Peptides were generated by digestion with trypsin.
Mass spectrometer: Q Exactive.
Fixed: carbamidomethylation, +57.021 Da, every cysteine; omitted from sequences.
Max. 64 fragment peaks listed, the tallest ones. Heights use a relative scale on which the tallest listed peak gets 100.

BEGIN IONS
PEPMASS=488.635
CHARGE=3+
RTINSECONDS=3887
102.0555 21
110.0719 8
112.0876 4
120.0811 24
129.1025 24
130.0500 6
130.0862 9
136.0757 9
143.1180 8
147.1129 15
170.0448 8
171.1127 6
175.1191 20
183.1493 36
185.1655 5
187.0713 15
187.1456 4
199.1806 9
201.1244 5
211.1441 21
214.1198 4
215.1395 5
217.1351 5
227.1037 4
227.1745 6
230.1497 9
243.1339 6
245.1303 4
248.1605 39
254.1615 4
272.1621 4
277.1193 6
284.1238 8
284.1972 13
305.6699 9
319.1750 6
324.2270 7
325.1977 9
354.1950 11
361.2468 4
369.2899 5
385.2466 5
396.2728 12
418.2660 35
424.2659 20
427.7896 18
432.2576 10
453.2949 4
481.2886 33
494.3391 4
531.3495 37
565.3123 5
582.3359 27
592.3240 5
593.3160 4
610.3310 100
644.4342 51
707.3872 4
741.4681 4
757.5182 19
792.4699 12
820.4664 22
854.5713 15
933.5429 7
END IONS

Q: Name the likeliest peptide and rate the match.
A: RPAVGEPLLLGITK [99%]

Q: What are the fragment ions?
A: 147.1129 [y1], 248.1605 [y2], 361.2468 [y3], 418.2660 [y4], 531.3495 [y5], 644.4342 [y6], 757.5182 [y7], 854.5713 [y8], 427.7896 [y8++], 254.1615 [b2], 325.1977 [b3], 424.2659 [b4], 481.2886 [b5], 610.3310 [b6], 305.6699 [b6++], 707.3872 [b7], 354.1950 [b7++], 820.4664 [b8], 933.5429 [b9], 129.1025 [y1-H2O], 130.0862 [y1-NH3], 230.1497 [y2-H2O], 201.1244 [y4-NH3++], 592.3240 [b6-H2O], 396.2728 [a4], 453.2949 [a5], 582.3359 [a6], 792.4699 [a8], 143.1180 [int(AV-CO)], 171.1127 [int(AV)], 183.1493 [int(PL-CO)], 187.0713 [int(GE)], 187.1456 [int(IT-CO)], 199.1806 [int(LL-CO)], 211.1441 [int(PL)], 215.1395 [int(IT)], 227.1037 [int(EP)], 227.1745 [int(LL)], 272.1621 [int(GIT)], 284.1238 [int(GEP)], 284.1972 [int(LLG)], 324.2270 [int(PLL)], 385.2466 [int(LGIT)], 102.0555 [imm(E)], 112.0876 [imm(R-NH3)]

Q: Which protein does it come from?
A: DNA-directed RNA polymerase subunit beta' (rpoC, Q1D7U2), residues 1289 to 1302.

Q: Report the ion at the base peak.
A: That's b6 at m/z 610.3310, in other words the first 6 residues (RPAVGE), charge 1+.

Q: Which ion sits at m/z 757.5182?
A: m/z 757.5182 is identified as y7, representing the last 7 residues (LLLGITK), charge 1+.

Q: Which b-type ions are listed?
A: b2, b3, b4, b5, b6, b7, b8 and b9.